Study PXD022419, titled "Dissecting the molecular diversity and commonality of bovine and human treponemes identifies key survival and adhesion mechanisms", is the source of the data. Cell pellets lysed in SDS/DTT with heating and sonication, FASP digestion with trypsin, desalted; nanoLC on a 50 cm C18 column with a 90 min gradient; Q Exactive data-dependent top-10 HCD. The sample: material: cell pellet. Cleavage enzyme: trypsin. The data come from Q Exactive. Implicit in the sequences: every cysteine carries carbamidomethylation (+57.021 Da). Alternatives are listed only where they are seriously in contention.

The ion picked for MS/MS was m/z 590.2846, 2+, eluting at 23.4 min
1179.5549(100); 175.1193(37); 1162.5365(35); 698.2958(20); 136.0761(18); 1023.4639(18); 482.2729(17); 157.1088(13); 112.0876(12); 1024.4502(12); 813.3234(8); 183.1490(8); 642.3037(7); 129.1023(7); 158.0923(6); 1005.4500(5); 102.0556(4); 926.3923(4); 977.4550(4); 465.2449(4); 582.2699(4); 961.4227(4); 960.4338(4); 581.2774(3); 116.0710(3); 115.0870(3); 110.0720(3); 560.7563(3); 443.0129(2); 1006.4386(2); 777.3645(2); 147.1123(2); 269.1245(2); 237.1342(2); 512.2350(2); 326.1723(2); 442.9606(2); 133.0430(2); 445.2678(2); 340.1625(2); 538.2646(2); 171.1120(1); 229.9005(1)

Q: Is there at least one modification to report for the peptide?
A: Modifications to report: none.

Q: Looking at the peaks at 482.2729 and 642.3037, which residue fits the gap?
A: They sit 160.0308 apart, and that matches cysteine (C) with carbamidomethylation (residue mass 160.0306).

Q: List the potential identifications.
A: RPIDCYAER - 99%

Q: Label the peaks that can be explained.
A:
mz,ion
102.0556,imm E
112.0876,imm R-NH3
133.0430,imm C(cam)
136.0761,imm Y
157.1088,y1-H2O
158.0923,y1-NH3
175.1193,y1
237.1342,b2-NH3
326.1723,int PID
465.2449,b4-NH3
482.2729,b4
512.2350,y8++
538.2646,y4
581.2774,precursor-H2O++
642.3037,b5
698.2958,y5
813.3234,y6
977.4550,a8
1005.4500,b8
1006.4386,y8-NH3
1023.4639,y8
1179.5549,precursor